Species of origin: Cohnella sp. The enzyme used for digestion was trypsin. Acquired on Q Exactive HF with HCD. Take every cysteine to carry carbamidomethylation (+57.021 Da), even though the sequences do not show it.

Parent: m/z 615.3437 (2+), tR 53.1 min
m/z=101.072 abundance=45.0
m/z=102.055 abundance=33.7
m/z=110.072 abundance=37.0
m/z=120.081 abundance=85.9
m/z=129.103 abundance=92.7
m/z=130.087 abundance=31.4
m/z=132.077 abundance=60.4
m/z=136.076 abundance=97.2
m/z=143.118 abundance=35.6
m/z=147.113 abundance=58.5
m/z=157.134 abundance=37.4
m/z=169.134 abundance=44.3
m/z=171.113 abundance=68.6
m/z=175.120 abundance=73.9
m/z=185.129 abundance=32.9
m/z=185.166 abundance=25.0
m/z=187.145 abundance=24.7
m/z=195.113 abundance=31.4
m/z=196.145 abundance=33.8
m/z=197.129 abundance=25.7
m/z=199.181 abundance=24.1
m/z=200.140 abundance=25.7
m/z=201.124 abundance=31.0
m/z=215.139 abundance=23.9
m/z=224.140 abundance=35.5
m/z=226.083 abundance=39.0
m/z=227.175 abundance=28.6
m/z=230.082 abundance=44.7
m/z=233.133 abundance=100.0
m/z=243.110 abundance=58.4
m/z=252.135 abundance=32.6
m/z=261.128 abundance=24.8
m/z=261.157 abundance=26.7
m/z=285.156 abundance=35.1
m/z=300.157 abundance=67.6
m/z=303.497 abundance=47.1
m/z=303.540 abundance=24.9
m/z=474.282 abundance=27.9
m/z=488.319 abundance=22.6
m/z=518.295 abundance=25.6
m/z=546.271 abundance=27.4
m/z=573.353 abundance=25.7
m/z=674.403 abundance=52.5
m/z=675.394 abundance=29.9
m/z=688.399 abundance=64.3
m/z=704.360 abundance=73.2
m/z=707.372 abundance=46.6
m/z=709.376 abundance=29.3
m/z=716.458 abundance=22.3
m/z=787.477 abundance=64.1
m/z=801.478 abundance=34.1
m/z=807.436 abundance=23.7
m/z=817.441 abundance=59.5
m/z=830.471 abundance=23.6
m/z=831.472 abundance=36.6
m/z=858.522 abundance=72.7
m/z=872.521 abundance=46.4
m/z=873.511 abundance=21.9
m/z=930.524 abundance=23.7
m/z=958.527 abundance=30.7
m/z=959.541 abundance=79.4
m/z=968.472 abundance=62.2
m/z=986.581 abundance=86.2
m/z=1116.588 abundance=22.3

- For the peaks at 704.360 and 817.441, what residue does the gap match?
  The gap is 113.081, which matches leucine or isoleucine (L/I), residue mass 113.084.

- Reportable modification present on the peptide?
  No, none.

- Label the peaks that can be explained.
  y(1) +R 175.12, y(4) +TLE 518.30, y(6) +AD 704.36, y(7) +L 817.44, y(8) +L 930.52, y(10) +GE 1116.59, b(2) +IG 171.11, b(3) +E 300.16, a(2) 143.12, immonium E 102.06

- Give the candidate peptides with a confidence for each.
  IGELLADTLER
Chance of being right: 0.99

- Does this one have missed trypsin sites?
  None.

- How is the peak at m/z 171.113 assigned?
  Peak m/z 171.113 -> b(2): the first 2 residues (IG), charge 1+.

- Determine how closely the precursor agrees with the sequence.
  Referenced to the computed m/z of 615.3404, the error is +5.3 ppm.